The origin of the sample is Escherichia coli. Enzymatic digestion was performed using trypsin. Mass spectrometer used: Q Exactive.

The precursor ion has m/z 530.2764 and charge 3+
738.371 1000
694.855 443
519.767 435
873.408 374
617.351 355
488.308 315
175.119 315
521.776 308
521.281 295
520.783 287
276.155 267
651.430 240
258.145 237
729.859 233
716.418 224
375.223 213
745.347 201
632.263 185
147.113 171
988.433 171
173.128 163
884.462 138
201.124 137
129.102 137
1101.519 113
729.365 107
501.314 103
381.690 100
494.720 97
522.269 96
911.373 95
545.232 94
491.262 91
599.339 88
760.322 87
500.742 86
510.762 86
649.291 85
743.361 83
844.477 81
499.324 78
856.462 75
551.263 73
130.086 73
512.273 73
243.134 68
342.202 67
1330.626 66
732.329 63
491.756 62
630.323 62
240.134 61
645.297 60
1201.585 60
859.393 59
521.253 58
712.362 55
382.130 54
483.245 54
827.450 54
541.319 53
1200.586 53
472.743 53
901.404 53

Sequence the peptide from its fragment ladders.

A precursor at m/z 530.2764 with charge 3+ means a neutral mass of 1587.807 Da.

y-ion ladder, read starting at the C-terminus, from H2O plus a proton (19.018):
y1 147.113: +128.095 = K
y2 276.155: +129.042 = E
y3 375.223: +99.068 = V
y4 488.308: +113.085 = L/I
y5 617.351: +129.043 = E
y6 716.418: +99.067 = V
y7 844.477: +128.059 = Q
Difference between MH+ and the last y ion: 744.34 = a stretch that the mass alone does not identify

Reading the b ions from the N-terminus, with a proton (1.007) as the start:
b2 201.124: +200.117 = a gap consistent with L/I + S, or T + V
b3 258.145: +57.021 = G
b 630.323: +372.178 = tentatively W + W
b 745.347: +115.024 = D
b 873.408: +128.061 = Q
b 1101.519: +228.111 = a gap consistent with D + L/I, or E + V, or M + P

What the steps support is <200.117>G<372.178>DQVELVEK; they leave the rest open. Leu and Ile weigh the same, so both are written L.

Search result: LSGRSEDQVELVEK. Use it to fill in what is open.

LS weighs 200.116, for the gap of 200.117.
RSE weighs 372.176, for the gap of 372.178.
Calculated mass 1587.810 Da; observed 1587.807 Da.

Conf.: firm, 99%
Fragment matches: 738.371 (y13^2) | 694.855 (y12^2) | 873.408 (b8) | 617.351 (y5) | 488.308 (y4) | 276.155 (y2) | 258.145 (b3) | 729.859 (y13-NH3^2) | 716.418 (y6) | 375.223 (y3) | 745.347 (b7) | 147.113 (y1) | 173.128 (a2) | 201.124 (b2) | 129.102 (y1-H2O) | 1101.519 (b10) | 729.365 (y13-H2O^2) | 599.339 (y5-H2O) | 844.477 (y7) | 551.263 (b10^2) | 130.086 (y1-NH3) | 243.134 (internal EL) | 342.202 (internal VEL) | 630.323 (b6) | 240.134 (b3-H2O) | 827.450 (y7-NH3)